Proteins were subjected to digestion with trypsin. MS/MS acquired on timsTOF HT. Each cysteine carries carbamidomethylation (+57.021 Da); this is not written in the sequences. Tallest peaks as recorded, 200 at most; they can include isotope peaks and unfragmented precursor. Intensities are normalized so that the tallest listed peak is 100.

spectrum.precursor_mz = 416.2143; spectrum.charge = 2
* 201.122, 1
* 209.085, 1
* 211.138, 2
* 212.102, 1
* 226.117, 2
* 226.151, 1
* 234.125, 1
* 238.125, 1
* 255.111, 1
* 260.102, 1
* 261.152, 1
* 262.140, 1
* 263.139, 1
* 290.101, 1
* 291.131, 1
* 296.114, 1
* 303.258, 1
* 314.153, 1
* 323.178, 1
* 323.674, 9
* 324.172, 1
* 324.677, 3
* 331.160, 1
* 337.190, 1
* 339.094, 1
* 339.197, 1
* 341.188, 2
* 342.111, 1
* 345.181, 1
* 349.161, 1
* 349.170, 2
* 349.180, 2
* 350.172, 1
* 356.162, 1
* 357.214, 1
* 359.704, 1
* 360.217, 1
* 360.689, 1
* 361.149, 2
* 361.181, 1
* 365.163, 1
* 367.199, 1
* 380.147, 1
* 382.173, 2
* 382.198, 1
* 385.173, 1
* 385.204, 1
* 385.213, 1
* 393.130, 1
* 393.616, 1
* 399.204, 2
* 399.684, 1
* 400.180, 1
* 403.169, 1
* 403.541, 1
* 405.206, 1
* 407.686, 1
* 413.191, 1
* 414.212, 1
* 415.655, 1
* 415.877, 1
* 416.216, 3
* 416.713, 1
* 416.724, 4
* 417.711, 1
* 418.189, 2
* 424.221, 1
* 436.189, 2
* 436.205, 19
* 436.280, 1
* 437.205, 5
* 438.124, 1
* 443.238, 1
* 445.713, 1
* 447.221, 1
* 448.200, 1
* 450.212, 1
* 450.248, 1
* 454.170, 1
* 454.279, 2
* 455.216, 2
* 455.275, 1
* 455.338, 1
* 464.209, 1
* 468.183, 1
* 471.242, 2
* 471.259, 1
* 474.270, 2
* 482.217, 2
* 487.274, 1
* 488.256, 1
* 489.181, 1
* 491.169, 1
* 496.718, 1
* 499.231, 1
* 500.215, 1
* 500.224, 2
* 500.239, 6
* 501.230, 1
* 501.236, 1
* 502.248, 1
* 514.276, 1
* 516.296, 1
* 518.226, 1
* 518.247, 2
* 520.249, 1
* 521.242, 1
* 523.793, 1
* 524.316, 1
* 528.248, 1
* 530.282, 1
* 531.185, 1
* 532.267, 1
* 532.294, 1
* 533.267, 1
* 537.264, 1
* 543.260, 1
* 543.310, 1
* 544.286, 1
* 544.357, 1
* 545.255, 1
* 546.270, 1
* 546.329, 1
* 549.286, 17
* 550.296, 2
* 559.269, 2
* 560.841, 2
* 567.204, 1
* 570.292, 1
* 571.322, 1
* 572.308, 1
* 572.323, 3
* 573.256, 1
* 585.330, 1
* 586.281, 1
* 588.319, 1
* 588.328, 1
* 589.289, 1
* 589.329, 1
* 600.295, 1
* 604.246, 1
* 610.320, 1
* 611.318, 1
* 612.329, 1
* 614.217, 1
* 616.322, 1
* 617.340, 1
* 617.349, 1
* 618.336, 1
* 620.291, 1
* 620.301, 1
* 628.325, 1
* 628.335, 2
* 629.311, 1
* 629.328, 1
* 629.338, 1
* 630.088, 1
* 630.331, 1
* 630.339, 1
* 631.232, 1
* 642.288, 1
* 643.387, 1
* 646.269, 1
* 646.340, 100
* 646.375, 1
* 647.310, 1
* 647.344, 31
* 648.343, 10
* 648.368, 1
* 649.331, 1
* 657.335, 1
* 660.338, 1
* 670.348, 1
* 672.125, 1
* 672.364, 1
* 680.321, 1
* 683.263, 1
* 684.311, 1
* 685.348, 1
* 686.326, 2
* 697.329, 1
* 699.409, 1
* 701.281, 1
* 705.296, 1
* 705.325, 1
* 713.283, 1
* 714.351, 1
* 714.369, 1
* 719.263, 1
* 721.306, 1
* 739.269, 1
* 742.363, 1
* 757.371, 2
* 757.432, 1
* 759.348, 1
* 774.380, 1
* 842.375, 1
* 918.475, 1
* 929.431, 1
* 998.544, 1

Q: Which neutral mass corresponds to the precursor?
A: The calculation (m/z − 1.00728) × 2 returns 830.414 Da.

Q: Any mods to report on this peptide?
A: No, none.

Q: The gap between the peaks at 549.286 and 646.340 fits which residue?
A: The spacing of 97.054 matches proline (P), whose residue mass is 97.053.

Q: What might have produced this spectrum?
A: GQPLSSDK, confident, 99%

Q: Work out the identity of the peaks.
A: 201.122 internal LS; 226.117 internal QP; 262.140 y2; 323.674 y6^2+; 324.172 y6^2+ M+1; 331.160 y3-H2O; 349.170 y3; 350.172 y3 M+1; 416.216 precursor^2+; 418.189 y4-H2O; 436.205 y4; 437.205 y4 M+1; 549.286 y5; 570.292 b6; 628.325 y6-H2O; 629.311 y6-NH3; 629.328 y6-H2O M+1; 646.340 y6; 647.344 y6 M+1; 648.343 y6 M+2; 757.371 y7-NH3

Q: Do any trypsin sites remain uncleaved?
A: No missed cleavages.

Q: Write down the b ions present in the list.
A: b6.

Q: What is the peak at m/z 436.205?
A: The peak at m/z 436.205 is the ion y4, which here means the last 4 residues (SSDK), charge 1+.